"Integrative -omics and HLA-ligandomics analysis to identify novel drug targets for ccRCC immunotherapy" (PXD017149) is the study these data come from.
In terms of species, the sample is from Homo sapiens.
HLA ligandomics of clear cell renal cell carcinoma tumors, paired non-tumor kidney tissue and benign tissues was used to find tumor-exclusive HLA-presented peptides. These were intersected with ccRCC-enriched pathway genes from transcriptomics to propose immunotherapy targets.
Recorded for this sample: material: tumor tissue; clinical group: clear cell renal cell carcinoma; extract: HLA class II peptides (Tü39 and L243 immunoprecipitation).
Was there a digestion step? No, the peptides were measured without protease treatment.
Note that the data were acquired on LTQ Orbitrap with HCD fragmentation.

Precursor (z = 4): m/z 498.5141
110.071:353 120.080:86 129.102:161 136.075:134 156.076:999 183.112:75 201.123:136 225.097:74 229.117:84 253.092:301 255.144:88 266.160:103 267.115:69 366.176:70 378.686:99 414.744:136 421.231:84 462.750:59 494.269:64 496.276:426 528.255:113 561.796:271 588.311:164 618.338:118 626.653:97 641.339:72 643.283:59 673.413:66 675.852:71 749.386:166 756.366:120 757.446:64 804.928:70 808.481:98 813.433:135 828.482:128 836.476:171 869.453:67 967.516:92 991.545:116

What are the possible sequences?
LDHKFDLMYAKRAFVH
Certainty: 99%
Other contenders: none

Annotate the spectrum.
ion	m/z
y1	156.08
y2	255.14
y6	757.45
y7	828.48
y7++	414.74
y8	991.55
y8++	496.28
y9++	561.80
y10++	618.34
y11++	675.85
y12++	749.39
y13++	813.43
y14+++	588.31
y15+++	626.65
b2	229.12
b3	366.18
b4	494.27
b5	641.34
b6	756.37
b6++	378.69
b7	869.45
a2	201.12
internal DH-CO	225.10
internal DH	253.09
internal HK	266.16
internal DHKF	528.26
H immonium	110.07
F immonium	120.08
Y immonium	136.08

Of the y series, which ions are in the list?
y1, y2, y6, y7, y8, y9, y10, y11, y12, y13, y14 and y15.

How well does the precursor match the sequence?
Using the theoretical m/z of 498.5135, one obtains an error of +1.3 ppm.

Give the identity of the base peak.
The peak at m/z 156.076 is the ion y1, which here means the last residue (H), charge 1+.

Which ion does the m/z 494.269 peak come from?
The peak at m/z 494.269 belongs to b4, i.e. the first 4 residues (LDHK), charge 1+.